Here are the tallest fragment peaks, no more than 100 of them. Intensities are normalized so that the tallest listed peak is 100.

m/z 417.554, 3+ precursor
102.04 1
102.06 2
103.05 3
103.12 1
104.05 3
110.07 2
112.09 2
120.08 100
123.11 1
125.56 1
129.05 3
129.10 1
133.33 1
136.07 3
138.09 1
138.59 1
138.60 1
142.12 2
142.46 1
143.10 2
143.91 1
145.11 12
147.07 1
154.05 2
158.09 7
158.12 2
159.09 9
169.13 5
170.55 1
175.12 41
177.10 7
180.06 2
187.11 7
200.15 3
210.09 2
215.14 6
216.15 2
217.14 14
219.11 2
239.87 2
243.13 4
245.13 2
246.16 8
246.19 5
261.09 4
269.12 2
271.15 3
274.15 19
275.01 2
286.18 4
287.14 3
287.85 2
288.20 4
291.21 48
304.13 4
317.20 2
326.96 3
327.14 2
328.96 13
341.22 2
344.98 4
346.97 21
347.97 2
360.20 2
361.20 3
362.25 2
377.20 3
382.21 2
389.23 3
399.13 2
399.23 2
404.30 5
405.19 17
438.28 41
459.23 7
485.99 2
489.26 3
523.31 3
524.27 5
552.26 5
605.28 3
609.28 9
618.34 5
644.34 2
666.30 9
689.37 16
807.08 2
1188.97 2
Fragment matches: 291.21 = y1 | 438.28 = y2 | 489.26 = y7^2 | 274.15 = b1 | 405.19 = b2 | 552.26 = b3 | 609.28 = b4 | 666.30 = b5 | 246.16 = a1 | 377.20 = a2 | 524.27 = a3 | 102.06 = immonium E | 104.05 = immonium M | 120.08 = immonium F | 145.11 = intact tag
Top hit: [iTRAQ4plex]-EMFGGFFK[iTRAQ4plex] [0.99]
Elemental formula: C55[13C]6H87N11[15N]2O13S
Calculated mass: 1249.6409 Da
Matched intensity: 49%
Backbone bonds with an ion: 7 of 7
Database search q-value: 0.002
Protein match: Sorting nexin-5 (Snx5, Q9D8U8)
Residues: 181-188
Species: Mus musculus
Neutral mass: 1249.640 Da

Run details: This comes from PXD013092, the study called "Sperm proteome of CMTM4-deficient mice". Sample from Mus musculus. Experimental condition: material: sperm; itraq mix: Cmtm4 knockout and wild type. Protease: trypsin. Note that the instrument was Q Exactive.